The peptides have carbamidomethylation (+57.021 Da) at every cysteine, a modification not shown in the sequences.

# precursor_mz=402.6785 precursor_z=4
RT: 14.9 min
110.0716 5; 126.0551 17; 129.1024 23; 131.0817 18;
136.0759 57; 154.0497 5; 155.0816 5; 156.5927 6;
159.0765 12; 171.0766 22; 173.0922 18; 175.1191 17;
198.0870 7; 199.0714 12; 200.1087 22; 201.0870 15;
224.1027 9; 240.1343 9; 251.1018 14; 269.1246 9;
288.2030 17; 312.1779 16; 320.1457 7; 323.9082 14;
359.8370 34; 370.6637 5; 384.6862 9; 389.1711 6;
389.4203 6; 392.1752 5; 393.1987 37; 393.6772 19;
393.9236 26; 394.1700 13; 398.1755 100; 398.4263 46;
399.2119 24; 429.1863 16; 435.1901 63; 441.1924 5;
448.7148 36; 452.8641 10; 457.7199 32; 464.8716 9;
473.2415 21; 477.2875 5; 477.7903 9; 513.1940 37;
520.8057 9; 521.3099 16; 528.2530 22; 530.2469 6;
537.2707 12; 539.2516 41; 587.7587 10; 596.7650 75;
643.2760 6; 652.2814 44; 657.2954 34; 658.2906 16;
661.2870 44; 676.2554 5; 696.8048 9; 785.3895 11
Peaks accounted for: 110.0716 [H immonium] | 131.0817 [internal SA-CO] | 136.0759 [Y immonium] | 156.5927 [y2^2] | 159.0765 [internal SA] | 173.0922 [internal AE-CO] | 175.1191 [y1] | 198.0870 [b2-H2O] | 199.0714 [b2-NH3] | 200.1087 [y3^2] | 201.0870 [internal AE] | 269.1246 [b3-H2O] | 312.1779 [y2] | 320.1457 [y5-H2O^2] | 359.8370 [y8^3] | 370.6637 [y12^4] | 384.6862 [y6-NH3^2] | 393.1987 [y6^2] | 398.1755 [y9^3] | 398.4263 [parent-NH3^4] | 399.2119 [y3] | 441.1924 [y10^3] | 448.7148 [y7-H2O^2] | 457.7199 [y7^2] | 464.8716 [y11^3] | 513.1940 [b5-H2O] | 528.2530 [y4] | 530.2469 [y8-H2O^2] | 539.2516 [y8^2] | 587.7587 [y9-H2O^2] | 596.7650 [y9^2] | 652.2814 [y10-H2O^2] | 657.2954 [y5] | 661.2870 [y10^2] | 676.2554 [b6-H2O] | 696.8048 [y11^2] | 785.3895 [y6]
Plausible peptides:
#1 QSAEDYEKEESHR 0.99
Formula: C65H98N20O28
Theoretical neutral mass: 1606.6859 Da
Precursor mass error: -0.7 ppm
Cleavages seen: 12 of 12
Observed mass: 1606.685 Da
Order not shown by the fragments: none

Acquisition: Sample conditions: run type: standard. MS/MS fragmentation: HCD. Sample: chemically synthesised peptides.